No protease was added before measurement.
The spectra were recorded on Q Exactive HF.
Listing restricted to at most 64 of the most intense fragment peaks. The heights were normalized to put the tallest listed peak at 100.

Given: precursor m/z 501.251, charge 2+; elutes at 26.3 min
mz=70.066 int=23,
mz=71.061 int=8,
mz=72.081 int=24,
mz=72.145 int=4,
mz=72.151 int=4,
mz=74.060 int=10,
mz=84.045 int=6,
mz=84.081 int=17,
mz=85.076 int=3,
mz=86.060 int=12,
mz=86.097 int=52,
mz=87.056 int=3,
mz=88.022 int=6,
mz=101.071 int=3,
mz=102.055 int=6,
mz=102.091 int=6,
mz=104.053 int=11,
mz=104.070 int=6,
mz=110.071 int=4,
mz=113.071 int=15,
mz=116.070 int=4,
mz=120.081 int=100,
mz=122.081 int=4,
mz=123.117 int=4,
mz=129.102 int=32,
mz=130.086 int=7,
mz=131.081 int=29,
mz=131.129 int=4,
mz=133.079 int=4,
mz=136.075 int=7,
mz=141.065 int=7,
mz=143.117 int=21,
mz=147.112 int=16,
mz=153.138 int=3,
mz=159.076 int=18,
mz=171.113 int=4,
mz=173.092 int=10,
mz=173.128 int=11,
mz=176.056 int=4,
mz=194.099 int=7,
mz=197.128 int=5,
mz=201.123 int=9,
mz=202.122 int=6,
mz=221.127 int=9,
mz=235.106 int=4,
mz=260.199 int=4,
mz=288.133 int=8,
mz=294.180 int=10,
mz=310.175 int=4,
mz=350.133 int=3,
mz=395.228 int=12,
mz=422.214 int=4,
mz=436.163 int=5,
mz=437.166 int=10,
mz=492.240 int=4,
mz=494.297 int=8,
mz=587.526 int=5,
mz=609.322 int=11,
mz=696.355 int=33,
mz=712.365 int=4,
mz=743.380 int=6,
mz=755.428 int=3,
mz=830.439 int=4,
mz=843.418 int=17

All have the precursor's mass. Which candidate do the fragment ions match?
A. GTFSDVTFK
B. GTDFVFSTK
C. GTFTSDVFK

A fits best. The number of matched b and y ions is 9 for A, 4 for B and 6 for C.

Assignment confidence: very high, 99%
Fragment assignments: 72.081 -> immonium V; 74.060 -> immonium T; 84.081 -> immonium K-NH3; 120.081 -> immonium F; 129.102 -> y1-H2O; 130.086 -> y1-NH3; 131.081 -> a2; 141.065 -> b2-H2O; 147.112 -> y1; 159.076 -> b2; 173.128 -> internal-VT-CO; 201.123 -> internal-VT; 235.106 -> internal-FS; 288.133 -> b3-H2O; 294.180 -> y2; 350.133 -> internal-FSD; 395.228 -> y3; 422.214 -> y7 2+; 492.240 -> precursor-H2O 2+; 494.297 -> y4; 609.322 -> y5; 696.355 -> y6; 843.418 -> y7